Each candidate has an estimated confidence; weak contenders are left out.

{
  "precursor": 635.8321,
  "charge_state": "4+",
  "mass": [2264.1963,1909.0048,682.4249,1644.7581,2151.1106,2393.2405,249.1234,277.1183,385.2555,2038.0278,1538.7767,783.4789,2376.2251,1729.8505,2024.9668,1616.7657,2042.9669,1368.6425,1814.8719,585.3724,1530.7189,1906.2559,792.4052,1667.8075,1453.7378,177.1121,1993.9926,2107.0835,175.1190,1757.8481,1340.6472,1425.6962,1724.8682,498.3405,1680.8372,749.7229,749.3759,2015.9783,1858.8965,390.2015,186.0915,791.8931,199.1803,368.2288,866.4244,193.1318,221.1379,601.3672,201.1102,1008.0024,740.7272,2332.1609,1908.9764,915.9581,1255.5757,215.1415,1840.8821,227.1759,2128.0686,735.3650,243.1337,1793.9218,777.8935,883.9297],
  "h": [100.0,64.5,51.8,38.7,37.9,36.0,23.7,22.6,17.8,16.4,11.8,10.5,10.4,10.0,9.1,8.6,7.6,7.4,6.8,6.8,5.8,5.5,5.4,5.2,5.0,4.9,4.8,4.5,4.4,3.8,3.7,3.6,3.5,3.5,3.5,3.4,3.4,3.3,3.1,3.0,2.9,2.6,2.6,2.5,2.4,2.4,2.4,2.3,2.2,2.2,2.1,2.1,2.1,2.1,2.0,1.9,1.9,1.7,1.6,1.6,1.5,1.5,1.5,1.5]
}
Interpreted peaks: no ion series assigned
Assignment: unknown
Measured neutral mass: 2539.299 Da

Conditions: The sample under study is from Arabidopsis thaliana. Sample conditions: strain: Col-0; material: root; treatment: biotin 150 µM, 1 h; extract: streptavidin pull-down of biotinylated proteins. Proteins were cut into peptides with trypsin. The experiment used Q Exactive HF as its mass spectrometer. Charge deconvolution was applied to those fragments whose charge was readable.